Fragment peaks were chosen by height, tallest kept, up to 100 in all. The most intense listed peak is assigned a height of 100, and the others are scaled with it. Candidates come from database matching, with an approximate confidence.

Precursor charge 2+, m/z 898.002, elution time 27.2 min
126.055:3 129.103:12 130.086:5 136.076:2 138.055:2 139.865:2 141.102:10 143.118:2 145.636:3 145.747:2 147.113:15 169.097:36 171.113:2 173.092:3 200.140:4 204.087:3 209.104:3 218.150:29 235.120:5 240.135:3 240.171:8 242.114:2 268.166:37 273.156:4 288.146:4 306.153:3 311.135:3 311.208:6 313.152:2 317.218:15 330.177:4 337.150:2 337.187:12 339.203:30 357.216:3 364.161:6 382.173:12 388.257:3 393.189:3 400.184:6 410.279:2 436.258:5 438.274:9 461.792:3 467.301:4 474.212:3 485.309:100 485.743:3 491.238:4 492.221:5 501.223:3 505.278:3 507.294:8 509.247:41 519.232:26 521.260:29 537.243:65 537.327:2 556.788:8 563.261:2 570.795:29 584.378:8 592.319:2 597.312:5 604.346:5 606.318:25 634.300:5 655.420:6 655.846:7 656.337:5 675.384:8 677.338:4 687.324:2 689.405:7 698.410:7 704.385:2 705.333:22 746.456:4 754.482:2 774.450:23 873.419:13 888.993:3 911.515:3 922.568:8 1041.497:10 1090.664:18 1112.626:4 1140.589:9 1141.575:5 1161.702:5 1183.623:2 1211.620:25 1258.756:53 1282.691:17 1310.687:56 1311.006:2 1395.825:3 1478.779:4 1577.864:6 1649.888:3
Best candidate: SGPSAHPAPAPAVAVPAVAK
Confidence: 99%
Competing matches: none
Formula: C81H131N23O23
Theoretical neutral mass: 1793.9788 Da
Explained intensity: 84%
Cleavages seen: 15 of 19
Observed mass: 1793.989 Da
Marked peaks: 485.309 (y5) | 537.243 (b6) | 1310.687 (b15) | 1258.756 (y14) | 509.247 (a6) | 268.166 (int PAV) | 169.097 (int PA) | 339.203 (int APAV) | 218.150 (y2) | 521.260 (b12++) | 570.795 (b13++) | 519.232 (b6-H2O) | 1211.620 (b14) | 606.318 (b14++) | 705.333 (b8) | 1090.664 (y12) | 1282.691 (a15) | 147.113 (y1) | 317.218 (y3) | 873.419 (b10) | 129.103 (y1-H2O) | 337.187 (int PAPA) | 382.173 (b5-H2O) | 141.102 (int PA-CO) | 438.274 (int PAVAV) | 1140.589 (b13) | 922.568 (y10) | 507.294 (int PAPAVA) | 584.378 (y6) | 698.410 (y15++) | 655.846 (b15++) | 655.420 (y7) | 400.184 (b5) | 1577.864 (b18) | 436.258 (int PAPAV) | 1161.702 (y13) | 235.120 (int HP) | 597.312 (b14-H2O++) | 130.086 (y1-NH3) | 634.300 (b7) | 200.140 (y2-H2O) | 1478.779 (b17) | 677.338 (a8) | 505.278 (int PAPAPA) | 1395.825 (y15) | 240.135 (int APA) | 461.792 (y10++) | 485.743 (b11++) | 311.135 (b4-H2O) | 209.104 (int AH) | 393.189 (int PSAH) | 888.993 (precursor-H2O++) | 388.257 (y4) | 143.118 (int AV-CO) | 754.482 (y8) | 687.324 (b8-H2O) | 1183.623 (a14) | 313.152 (int GPSA) | 171.113 (int AV) | 242.114 (b3) | 537.327 (y12-NH3++)

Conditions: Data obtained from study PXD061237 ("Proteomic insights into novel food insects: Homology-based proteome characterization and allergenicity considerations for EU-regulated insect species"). The sample: material: dried whole insect powder. Digestion protease: trypsin. Instrument = Q Exactive HF.